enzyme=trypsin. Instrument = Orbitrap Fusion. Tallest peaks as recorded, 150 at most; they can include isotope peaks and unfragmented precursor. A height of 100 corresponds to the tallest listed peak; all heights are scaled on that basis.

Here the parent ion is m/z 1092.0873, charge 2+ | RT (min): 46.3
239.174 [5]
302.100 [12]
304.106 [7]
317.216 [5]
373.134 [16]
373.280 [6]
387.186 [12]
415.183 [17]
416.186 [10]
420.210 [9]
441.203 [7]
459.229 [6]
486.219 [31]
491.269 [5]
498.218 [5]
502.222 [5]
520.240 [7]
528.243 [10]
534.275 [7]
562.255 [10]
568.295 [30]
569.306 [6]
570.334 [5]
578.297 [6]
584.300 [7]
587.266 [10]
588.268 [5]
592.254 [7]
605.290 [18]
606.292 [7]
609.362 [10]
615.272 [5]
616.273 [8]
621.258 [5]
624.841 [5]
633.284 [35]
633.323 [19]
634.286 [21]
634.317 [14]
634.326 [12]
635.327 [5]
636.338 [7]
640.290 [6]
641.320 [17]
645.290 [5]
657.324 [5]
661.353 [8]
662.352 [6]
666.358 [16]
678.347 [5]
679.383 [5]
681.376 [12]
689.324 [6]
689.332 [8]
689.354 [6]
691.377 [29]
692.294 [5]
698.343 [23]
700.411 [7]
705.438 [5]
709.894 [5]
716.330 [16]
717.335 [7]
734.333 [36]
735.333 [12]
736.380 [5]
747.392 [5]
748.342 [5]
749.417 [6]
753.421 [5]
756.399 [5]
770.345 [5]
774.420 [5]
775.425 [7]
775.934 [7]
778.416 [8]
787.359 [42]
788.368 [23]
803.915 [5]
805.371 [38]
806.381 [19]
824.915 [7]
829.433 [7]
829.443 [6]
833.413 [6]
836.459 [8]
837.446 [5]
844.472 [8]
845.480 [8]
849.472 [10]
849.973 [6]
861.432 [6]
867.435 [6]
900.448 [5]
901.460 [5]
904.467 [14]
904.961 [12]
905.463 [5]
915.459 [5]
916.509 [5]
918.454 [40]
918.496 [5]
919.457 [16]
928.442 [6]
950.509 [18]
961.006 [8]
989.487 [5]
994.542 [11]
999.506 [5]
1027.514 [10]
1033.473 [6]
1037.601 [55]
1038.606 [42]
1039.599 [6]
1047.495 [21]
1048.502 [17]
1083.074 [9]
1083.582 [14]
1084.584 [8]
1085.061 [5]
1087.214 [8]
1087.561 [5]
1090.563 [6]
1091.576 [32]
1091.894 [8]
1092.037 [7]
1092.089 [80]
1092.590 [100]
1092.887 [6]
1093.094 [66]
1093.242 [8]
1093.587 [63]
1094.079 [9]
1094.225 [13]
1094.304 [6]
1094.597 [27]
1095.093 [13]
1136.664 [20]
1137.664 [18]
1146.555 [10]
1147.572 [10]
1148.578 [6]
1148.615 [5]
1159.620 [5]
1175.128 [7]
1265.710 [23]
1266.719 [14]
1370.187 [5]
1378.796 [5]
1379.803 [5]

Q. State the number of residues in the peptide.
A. Number of residues: 19.

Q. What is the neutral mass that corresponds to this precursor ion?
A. By the relation M = (m/z − 1.00728) × 2, M is 2182.160 Da.

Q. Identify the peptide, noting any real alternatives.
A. ADDIAFTAIEVPIQYYLLK
Confidence in the match: almost certain, 99%

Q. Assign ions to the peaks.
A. [(302.10, "b3"), (373.28, "y3"), (387.19, "a4"), (415.18, "b4"), (486.22, "b5"), (605.29, "a6"), (606.29, "a6 isotope"), (615.27, "b6-H2O"), (624.84, "y10-NH3^2"), (633.28, "b6"), (634.29, "b6 isotope"), (716.33, "b7-H2O"), (717.34, "b7-H2O isotope"), (734.33, "b7"), (735.33, "b7 isotope"), (778.42, "internal PIQYYL"), (787.36, "b8-H2O"), (788.37, "b8-H2O isotope"), (805.37, "b8"), (806.38, "b8 isotope"), (849.47, "y14^2"), (849.97, "y14^2 isotope"), (900.45, "b9-H2O"), (918.45, "b9"), (919.46, "b9 isotope"), (1037.60, "y8"), (1038.61, "y8 isotope"), (1047.50, "b10"), (1048.50, "b10 isotope"), (1083.07, "parent-H2O^2"), (1083.58, "parent-NH3^2"), (1092.09, "parent^2"), (1092.59, "parent^2 isotope"), (1093.09, "parent^2 2nd isotope"), (1093.59, "parent^2 3rd isotope"), (1136.66, "y9"), (1137.66, "y9 isotope"), (1146.56, "b11"), (1265.71, "y10"), (1266.72, "y10 isotope"), (1378.80, "y11"), (1379.80, "y11 isotope")]